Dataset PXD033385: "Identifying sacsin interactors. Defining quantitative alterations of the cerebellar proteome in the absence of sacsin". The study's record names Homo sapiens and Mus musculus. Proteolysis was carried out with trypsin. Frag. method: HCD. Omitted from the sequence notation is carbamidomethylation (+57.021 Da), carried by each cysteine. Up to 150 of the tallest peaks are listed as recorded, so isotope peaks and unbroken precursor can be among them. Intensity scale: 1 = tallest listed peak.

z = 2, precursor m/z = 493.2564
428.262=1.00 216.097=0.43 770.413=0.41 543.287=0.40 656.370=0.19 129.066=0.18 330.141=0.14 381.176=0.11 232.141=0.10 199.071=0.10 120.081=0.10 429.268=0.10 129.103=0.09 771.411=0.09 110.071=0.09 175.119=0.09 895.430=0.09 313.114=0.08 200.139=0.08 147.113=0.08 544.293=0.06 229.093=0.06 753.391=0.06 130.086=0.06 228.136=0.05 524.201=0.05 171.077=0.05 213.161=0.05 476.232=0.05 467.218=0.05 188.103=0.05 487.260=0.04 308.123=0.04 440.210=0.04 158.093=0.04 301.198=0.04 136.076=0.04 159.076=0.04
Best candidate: TNNIDPVGR
Estimated probability: 99%
Next best: n/a
Elemental formula: C40H68N14O15
Error: -0.6 ppm
Share of listed intensity explained: 73%
Bonds covered: 6 of 8
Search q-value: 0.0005
Observed mass: 984.498 Da
Specificity: one end was not made by the enzyme
Fragment assignments: y_1-NH3 (158.093); y_1 (175.119); a_2 (188.103); b_2-NH3 (199.071); NI-CO internal (200.139); b_2 (216.097); NI internal (228.136); NN internal (229.093); y_2 (232.141); b_3-NH3 (313.114); b_3 (330.141); y_4 (428.262); y_4 iso1 (429.268); y_5 (543.287); y_5 iso1 (544.293); y_6 (656.370); y_7-NH3 (753.391); y_7 (770.413); y_7 iso1 (771.411)